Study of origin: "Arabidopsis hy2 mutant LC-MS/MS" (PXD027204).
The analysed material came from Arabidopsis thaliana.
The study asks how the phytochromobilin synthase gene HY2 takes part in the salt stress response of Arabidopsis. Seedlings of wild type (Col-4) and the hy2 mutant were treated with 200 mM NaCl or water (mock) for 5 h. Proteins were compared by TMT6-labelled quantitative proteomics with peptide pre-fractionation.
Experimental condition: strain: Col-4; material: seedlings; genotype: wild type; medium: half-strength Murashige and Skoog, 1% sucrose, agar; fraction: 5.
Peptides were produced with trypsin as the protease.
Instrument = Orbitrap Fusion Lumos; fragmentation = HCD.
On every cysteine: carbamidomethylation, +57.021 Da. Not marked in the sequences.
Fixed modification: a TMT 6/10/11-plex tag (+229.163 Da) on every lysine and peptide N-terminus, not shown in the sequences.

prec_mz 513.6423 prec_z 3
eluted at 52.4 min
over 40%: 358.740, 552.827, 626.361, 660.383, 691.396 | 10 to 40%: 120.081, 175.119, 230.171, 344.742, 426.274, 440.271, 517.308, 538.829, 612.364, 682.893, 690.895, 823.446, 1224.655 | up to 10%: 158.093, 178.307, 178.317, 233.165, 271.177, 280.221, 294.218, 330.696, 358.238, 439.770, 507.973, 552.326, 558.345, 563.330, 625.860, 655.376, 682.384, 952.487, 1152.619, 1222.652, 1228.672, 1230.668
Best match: KEYPGAFIR
Assignment confidence: confident, 99%
Chemical formula: C67[13C]8H117N15[15N]2O17
Theoretical neutral mass: 1537.9022 Da
Explained intensity: 52%
Backbone bonds with an ion: 8 of 8
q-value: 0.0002
Observed mass: 1537.905 Da
Fragment ions: {"175.119": "y1", "563.330": "y5", "660.383": "y6", "330.696": "y6^2", "823.446": "y7", "952.487": "y8", "294.218": "b1^2", "358.740": "b2^2", "440.271": "b3^2", "517.308": "b5^2", "552.827": "b6^2", "626.361": "b7^2", "158.093": "y1-NH3", "271.177": "y2-NH3", "120.081": "imm. F", "230.171": "intact tag"}